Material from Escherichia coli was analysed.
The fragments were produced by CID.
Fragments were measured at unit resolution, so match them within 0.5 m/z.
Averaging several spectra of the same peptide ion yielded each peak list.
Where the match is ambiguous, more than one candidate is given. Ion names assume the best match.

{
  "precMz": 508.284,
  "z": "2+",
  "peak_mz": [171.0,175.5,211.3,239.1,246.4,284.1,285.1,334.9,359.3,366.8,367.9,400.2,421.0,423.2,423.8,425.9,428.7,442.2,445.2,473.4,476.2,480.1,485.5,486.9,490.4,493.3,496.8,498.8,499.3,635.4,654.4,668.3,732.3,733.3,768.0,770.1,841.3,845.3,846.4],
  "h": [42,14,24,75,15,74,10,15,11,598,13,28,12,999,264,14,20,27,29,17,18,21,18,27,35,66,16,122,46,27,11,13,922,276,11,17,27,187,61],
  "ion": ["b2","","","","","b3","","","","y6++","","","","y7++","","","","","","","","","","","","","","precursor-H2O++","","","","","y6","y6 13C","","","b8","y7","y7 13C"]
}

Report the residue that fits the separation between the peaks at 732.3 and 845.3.
Gap 113.0: leucine or isoleucine (L/I), residue mass 113.1.

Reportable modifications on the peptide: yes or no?
Yes, list oxidation on M6.

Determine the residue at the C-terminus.
Residue: arginine (R).

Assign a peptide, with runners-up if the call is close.
AVLPEM(+15.99)IAR (prob. 99%)

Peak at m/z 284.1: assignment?
m/z 284.1: b3, the first 3 residues (AVL), charge 1+.

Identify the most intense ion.
Assignment for m/z 423.2: y7++, i.e. the last 7 residues (LPEMIAR), charge 2+.

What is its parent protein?
Oxidoreductase UcpA (ucpA, P37440), residues 123 to 131.

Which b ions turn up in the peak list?
b2, b3 and b8.